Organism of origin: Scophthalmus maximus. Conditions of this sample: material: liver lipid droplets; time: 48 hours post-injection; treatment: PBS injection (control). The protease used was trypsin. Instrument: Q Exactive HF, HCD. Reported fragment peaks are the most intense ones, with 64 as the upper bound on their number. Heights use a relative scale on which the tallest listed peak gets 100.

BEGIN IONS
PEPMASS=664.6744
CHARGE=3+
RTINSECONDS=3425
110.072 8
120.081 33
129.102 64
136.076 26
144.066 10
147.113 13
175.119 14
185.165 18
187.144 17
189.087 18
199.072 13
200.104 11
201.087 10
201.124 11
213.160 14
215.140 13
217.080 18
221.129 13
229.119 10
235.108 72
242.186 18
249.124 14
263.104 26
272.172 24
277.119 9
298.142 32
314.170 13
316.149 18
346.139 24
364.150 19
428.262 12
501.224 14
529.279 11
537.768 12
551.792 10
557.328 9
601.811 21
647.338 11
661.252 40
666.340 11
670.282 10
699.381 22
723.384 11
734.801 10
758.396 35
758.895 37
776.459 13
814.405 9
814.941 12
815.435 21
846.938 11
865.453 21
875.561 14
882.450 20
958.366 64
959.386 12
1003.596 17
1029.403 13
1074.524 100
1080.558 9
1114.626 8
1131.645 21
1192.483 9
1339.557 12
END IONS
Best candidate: DFTLAELKPYDGLQEPR
Est. probability: 99%
Modifications: none
Elemental formula: C90H138N22O29
Monoisotopic mass: 1991.0000 Da
Share of listed intensity explained: 42%
Bond coverage: 10 of 16
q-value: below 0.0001
Source protein: Membrane-associated progesterone receptor component 1 (pgrmc1, A0A2U9B874)
Order taken from the database: D1-F2, A5-L7, P9-Y10, G12-L13, Q14-E15
Labelled peaks:
  120.081 imm. F
  136.076 imm. Y
  175.119 y1
  235.108 a2
  263.104 b2
  272.172 y2
  314.170 int. LAE
  346.139 b3-H2O
  364.150 b3
  529.279 y4
  537.768 y9 2+
  601.811 y10 2+
  699.381 y6
  758.396 y13 2+
  758.895 y13 2+ isotope
  814.405 y7
  814.941 y14 2+
  865.453 y15 2+
  1074.524 y9